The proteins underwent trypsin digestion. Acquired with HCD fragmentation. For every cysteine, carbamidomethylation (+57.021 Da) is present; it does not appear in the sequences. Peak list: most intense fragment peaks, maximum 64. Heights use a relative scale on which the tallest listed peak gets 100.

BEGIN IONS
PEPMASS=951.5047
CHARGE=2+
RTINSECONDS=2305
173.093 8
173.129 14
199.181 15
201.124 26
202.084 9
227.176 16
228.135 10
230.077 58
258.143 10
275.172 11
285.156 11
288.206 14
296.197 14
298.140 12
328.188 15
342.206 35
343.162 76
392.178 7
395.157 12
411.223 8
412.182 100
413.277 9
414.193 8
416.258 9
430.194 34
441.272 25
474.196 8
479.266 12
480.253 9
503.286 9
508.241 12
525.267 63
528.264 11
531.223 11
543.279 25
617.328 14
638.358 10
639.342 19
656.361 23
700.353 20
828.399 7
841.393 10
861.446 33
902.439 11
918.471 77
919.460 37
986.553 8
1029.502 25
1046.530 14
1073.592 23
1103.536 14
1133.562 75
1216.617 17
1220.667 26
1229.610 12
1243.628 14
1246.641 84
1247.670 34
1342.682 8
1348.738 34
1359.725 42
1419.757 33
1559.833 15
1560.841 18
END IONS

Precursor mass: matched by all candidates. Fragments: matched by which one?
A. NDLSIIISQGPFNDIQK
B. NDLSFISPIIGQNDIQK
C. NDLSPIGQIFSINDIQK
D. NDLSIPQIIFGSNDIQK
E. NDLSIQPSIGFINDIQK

A

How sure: 0.99
Fragment ions: 412.18 [b4-H2O] | 1246.64 [y11] | 918.47 [y8] | 343.16 [b3] | 1133.56 [y10] | 525.27 [b5-H2O] | 230.08 [b2] | 1359.73 [y12] | 430.19 [b4] | 861.45 [y7] | 201.12 [LS internal] | 543.28 [b5] | 1029.50 [y9-NH3] | 656.36 [b6] | 639.34 [b6-NH3] | 1560.84 [y14 13C] | 227.18 [II internal] | 1559.83 [y14] | 199.18 [II-CO internal] | 617.33 [y5] | 1046.53 [y9] | 173.13 [LS-CO internal] | 1229.61 [y11-NH3] | 275.17 [y2] | 258.14 [y2-NH3] | 638.36 [b6-H2O] | 202.08 [a2] | 503.29 [y4] | 474.20 [PFND internal]